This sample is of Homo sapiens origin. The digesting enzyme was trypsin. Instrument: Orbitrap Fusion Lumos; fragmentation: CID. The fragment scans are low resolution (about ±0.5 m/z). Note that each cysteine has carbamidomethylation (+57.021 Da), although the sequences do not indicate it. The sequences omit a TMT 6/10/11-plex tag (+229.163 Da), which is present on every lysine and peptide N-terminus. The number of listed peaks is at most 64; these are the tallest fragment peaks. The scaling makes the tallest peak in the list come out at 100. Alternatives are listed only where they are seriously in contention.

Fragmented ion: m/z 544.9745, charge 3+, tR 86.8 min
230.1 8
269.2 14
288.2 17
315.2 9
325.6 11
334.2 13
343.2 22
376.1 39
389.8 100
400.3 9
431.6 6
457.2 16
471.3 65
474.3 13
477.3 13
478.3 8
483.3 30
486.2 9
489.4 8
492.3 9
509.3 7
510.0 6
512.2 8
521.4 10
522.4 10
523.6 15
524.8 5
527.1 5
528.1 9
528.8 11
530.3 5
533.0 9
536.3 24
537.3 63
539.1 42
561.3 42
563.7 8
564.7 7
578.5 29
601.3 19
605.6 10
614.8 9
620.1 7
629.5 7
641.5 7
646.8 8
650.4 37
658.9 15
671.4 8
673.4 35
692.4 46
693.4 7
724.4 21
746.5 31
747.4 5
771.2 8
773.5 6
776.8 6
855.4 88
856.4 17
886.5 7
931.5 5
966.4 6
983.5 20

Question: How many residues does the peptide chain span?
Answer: Residues: 12.

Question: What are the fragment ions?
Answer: {"474.3": "y4", "561.3": "y5", "692.4": "y6", "855.4": "y7", "983.5": "y8", "492.3": "y8++", "343.2": "b1", "400.3": "b2", "537.3": "b3", "269.2": "b3++", "650.4": "b4", "325.6": "b4++", "389.8": "b5++", "471.3": "b6++", "457.2": "y4-NH3", "966.4": "y8-NH3", "483.3": "y8-H2O++", "614.8": "b9-H2O++", "671.4": "b10-H2O++", "315.2": "a1", "509.3": "a3", "539.1": "prec-H2O+++", "693.4": "y6 isotope", "856.4": "y7 isotope"}

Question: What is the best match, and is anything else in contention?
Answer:
1. LGHIQYMSSIVR, 98%

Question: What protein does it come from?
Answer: Neurobeachin-like protein 2 (NBEAL2, Q6ZNJ1), residues 1039 to 1050.

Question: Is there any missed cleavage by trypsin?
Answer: No site was missed.